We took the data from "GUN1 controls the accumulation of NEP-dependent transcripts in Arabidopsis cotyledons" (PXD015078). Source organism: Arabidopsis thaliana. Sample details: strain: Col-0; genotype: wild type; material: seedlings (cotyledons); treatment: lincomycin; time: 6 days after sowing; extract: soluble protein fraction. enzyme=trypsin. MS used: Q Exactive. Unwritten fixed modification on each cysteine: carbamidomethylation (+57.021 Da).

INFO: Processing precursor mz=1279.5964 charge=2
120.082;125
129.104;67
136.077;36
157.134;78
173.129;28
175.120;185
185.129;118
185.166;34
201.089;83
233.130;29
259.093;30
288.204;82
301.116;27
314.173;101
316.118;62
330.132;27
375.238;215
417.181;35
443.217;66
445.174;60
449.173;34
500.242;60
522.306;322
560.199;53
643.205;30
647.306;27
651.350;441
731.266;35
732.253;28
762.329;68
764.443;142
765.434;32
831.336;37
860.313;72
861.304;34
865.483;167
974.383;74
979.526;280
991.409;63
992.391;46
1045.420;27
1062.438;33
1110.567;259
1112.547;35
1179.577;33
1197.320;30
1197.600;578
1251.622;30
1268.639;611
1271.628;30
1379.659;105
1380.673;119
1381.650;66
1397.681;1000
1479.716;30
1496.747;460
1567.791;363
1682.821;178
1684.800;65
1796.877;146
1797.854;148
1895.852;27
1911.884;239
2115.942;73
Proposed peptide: LAEEGFDNDAVEASMNTIEFSLR
Certainty: firm, 99%
Competing matches: -
Elemental formula: C109H168N28O41S
Theoretical neutral mass: 2557.1642 Da
Share of listed intensity explained: 86%
Bonds covered: 21 of 22
Precursor neutral mass: 2557.178 Da
Order taken from the database: L1-A2
Explained peaks:
175.120 → y1
288.204 → y2
375.238 → y3
522.306 → y4
651.350 → y5
764.443 → y6
865.483 → y7
979.526 → y8
1110.567 → y9
1197.600 → y10
1268.639 → y11
1397.681 → y12
1496.747 → y13
1567.791 → y14
1682.821 → y15
1796.877 → y16
1911.884 → y17
185.129 → b2
314.173 → b3
443.217 → b4
500.242 → b5
647.306 → b6
762.329 → b7
991.409 → b9
1062.438 → b10
1179.577 → y10-H2O
1251.622 → y11-NH3
1379.659 → y12-H2O
1479.716 → y13-NH3
974.383 → b9-NH3
1045.420 → b10-NH3
157.134 → a2
201.089 → internal-AE
259.093 → internal-EE
301.116 → internal-NDA
316.118 → internal-EEG
330.132 → internal-AEE
449.173 → internal-EGFD
120.082 → imm F
1380.673 → y12-H2O M+1